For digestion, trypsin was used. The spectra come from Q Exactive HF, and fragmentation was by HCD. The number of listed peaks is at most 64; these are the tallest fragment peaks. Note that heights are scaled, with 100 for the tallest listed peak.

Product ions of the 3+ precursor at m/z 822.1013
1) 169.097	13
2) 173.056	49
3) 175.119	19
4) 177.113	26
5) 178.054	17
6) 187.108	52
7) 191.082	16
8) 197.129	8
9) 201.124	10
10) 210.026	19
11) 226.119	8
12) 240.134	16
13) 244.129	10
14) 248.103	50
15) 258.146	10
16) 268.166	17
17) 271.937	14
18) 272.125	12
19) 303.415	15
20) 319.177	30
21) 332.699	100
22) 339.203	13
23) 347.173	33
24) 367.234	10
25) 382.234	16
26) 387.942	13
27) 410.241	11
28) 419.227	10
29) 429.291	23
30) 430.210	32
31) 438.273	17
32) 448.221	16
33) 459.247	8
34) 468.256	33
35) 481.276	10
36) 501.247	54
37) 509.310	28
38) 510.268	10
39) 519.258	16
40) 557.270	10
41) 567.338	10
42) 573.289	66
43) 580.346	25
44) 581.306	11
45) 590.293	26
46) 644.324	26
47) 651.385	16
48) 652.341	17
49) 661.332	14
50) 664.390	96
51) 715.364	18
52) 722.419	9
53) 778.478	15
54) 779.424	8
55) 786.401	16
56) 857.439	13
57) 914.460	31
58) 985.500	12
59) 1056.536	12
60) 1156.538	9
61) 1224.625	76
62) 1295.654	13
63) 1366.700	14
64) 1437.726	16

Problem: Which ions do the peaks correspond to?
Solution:
internal AP 169.097
b1 191.082
internal PV 197.129
internal VT 201.124
internal TAA-H2O 226.119
internal AAP 240.134
internal TAA 244.129
b2 248.103
y2-H2O 258.146
internal APV 268.166
a3 319.177
internal AAPV 339.203
b3 347.173
internal PVAV 367.234
b4-H2O 430.210
internal PVAVA 438.273
b4 448.221
b5-H2O 501.247
internal PVAVAA 509.310
b5 519.258
y5 573.289
b6 590.293
y6 644.324
b7 661.332
y7 715.364
y8 786.401
y10 914.460
y11 985.500
y12 1056.536
y14 1224.625
y15 1295.654
y16 1366.700
y17 1437.726

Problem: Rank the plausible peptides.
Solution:
  [+43.0058]-FGVTAAAPVAVAAAPAAAGAAAAPAEEK	probable, 90%

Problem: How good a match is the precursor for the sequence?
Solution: Theoretical m/z = 822.0992, thus error = +2.5 ppm.

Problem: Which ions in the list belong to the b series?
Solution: b1, b2, b3, b4, b5, b6 and b7.

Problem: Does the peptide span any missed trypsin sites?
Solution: Missed sites: 0.